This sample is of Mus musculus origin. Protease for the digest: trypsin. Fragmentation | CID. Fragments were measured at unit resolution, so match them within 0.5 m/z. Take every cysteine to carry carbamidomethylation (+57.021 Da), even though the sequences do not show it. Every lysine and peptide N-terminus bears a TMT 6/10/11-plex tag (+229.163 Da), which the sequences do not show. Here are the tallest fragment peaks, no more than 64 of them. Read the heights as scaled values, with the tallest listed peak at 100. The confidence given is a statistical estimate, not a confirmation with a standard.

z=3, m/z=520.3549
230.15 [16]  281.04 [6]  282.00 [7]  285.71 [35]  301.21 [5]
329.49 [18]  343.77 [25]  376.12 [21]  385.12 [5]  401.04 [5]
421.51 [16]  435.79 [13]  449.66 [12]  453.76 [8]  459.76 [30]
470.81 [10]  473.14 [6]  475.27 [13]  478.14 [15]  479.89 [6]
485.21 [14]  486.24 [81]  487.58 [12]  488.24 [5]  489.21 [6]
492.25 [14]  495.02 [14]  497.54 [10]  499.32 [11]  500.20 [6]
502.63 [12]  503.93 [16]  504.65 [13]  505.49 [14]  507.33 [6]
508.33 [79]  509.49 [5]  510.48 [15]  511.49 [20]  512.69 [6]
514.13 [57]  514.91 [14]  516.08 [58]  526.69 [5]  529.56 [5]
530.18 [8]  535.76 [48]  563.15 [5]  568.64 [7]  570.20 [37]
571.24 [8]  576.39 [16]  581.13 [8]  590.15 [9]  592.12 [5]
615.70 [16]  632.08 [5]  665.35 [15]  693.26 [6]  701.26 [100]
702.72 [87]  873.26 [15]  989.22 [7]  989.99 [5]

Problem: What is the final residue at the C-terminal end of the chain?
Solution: K, that is, lysine.

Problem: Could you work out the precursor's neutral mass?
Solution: 1558.043 Da, where the mass equals 3 times (m/z − 1.00728).

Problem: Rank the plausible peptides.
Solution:
1) VKPSISIK [95%]

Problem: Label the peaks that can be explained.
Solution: 301.21 -> a(1), 343.77 -> b(2) 2+, 376.12 -> y(1), 435.79 -> b(4) 2+, 489.21 -> y(2), 492.25 -> b(5) 2+, 535.76 -> b(6) 2+, 576.39 -> y(3), 615.70 -> y(7) 2+

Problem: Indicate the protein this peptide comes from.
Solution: Nuclear valosin-containing protein-like (Nvl, Q9DBY8), residues 834 to 841.